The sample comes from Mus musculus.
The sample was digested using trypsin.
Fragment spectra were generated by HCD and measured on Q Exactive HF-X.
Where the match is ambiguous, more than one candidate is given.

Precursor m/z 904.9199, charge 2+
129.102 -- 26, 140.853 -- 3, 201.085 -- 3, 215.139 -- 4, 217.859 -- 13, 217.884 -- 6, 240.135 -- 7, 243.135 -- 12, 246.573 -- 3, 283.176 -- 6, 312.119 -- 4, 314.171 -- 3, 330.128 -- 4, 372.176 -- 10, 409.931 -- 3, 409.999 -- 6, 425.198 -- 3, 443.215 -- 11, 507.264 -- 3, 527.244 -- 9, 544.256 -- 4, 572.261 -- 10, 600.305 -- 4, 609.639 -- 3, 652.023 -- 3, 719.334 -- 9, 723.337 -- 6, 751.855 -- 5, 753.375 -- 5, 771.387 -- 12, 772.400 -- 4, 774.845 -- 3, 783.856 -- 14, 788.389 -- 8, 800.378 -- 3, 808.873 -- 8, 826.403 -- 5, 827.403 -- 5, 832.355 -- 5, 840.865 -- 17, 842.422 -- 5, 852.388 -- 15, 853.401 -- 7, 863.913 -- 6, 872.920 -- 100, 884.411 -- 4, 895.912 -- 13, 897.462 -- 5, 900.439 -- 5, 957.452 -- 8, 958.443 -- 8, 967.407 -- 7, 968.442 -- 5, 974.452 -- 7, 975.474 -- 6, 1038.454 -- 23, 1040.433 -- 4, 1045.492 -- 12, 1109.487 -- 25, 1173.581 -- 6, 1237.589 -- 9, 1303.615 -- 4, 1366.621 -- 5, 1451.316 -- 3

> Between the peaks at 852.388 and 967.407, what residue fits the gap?
Gap: 115.019 | Match: aspartate (D) | Residue mass: 115.027

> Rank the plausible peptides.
{"LEEAEKAADESERGM[+15.9949]K": 0.99}

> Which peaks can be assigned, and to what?
prec-CH4SO 2+ 872.92 | y1-H2O 129.10 | y10 1109.49 | y9 1038.45 | y7 852.39 | y14 2+ 783.86 | prec-H2O 2+ 895.91 | y10-CH4SO 1045.49 | b2 243.14 | b7 771.39 | b4 443.22 | b5 572.26 | b3 372.18 | y13 2+ 719.33 | y11 1237.59 | y7-CH4SO 788.39 | b9 957.45 | y9-CH4SO 974.45 | y8 967.41 | y11-CH4SO 1173.58 | y6 723.34 | y12 1366.62 | y14-CH4SO 2+ 751.86 | b7-H2O 753.38 | b8 842.42 | EEA internal 330.13 | EEA-H2O internal 312.12 | a2 215.14 | b4-H2O 425.20 | y14-H2O 2+ 774.85 | y4 507.26

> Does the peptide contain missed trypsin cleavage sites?
The count is 2, after K6 and R13.